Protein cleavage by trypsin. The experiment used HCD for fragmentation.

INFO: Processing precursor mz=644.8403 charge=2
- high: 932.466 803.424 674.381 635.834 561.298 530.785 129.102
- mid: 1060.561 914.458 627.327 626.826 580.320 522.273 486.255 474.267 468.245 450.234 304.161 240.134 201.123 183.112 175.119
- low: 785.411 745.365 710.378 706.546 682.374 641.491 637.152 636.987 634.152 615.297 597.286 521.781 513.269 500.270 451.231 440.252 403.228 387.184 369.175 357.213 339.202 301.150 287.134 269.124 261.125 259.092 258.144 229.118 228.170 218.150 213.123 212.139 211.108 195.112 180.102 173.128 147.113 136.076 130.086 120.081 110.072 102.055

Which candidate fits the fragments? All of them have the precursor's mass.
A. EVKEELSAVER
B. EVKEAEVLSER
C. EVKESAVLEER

A fits best.

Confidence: secure, 99%
Ion assignments:
* 175.119 = y(1)
* 304.161 = y(2)
* 403.228 = y(3)
* 474.267 = y(4)
* 561.298 = y(5)
* 674.381 = y(6)
* 803.424 = y(7)
* 932.466 = y(8)
* 1060.561 = y(9)
* 530.785 = y(9)(2+)
* 580.320 = y(10)(2+)
* 229.118 = b(2)
* 357.213 = b(3)
* 486.255 = b(4)
* 615.297 = b(5)
* 287.134 = y(2)-NH3
* 785.411 = y(7)-H2O
* 914.458 = y(8)-H2O
* 521.781 = y(9)-H2O(2+)
* 522.273 = y(9)-NH3(2+)
* 211.108 = b(2)-H2O
* 339.202 = b(3)-H2O
* 468.245 = b(4)-H2O
* 597.286 = b(5)-H2O
* 102.055 = a(1)
* 201.123 = a(2)
* 635.834 = precursor-H2O(2+)
* 228.170 = VK internal
* 240.134 = KE-H2O internal
* 258.144 = KE internal
* 259.092 = EE internal
* 369.175 = KEE-H2O internal
* 387.184 = KEE internal
* 500.270 = KEEL internal